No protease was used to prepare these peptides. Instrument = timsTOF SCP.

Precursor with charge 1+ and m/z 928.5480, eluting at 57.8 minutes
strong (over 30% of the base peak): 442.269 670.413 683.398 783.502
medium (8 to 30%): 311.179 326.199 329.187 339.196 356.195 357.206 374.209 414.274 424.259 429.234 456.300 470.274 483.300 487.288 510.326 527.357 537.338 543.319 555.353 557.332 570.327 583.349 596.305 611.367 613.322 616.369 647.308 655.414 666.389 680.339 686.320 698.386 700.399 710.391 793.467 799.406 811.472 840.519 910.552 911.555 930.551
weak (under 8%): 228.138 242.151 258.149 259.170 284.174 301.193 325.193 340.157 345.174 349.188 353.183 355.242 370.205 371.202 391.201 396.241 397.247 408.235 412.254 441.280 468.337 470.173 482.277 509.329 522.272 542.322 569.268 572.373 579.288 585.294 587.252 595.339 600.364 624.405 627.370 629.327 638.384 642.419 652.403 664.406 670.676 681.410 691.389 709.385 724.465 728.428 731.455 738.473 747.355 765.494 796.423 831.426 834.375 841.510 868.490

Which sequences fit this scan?
1. SLGAILQQV 0.99

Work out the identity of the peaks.
- b5, 442.269
- b7, 683.398
- b6, 555.353
- y4-NH3, 470.274
- b6-H2O, 537.338
- b5-H2O, 424.259
- y5-NH3, 583.349
- y3, 374.209
- b8, 811.472
- b4, 329.187
- a5, 414.274
- p-NH3, 911.555
- y4, 487.288
- internal-ILQQ, 483.300
- y3-H2O, 356.195
- b8-H2O, 793.467
- b7-NH3, 666.389
- a6, 527.357
- b4-H2O, 311.179
- a7, 655.414
- p-H2O, 910.552
- y7, 728.428
- internal-ILQ, 355.242
- y2-H2O, 228.138
- y8, 841.510
- y5, 600.364
- internal-LQQ, 370.205
- b3, 258.149
- a4, 301.193
- internal-LGA, 242.151
Likely interfering peptide: SPSLPNISL (1+), giving y5 543.319, b6 596.305, b7 709.385, b8 796.423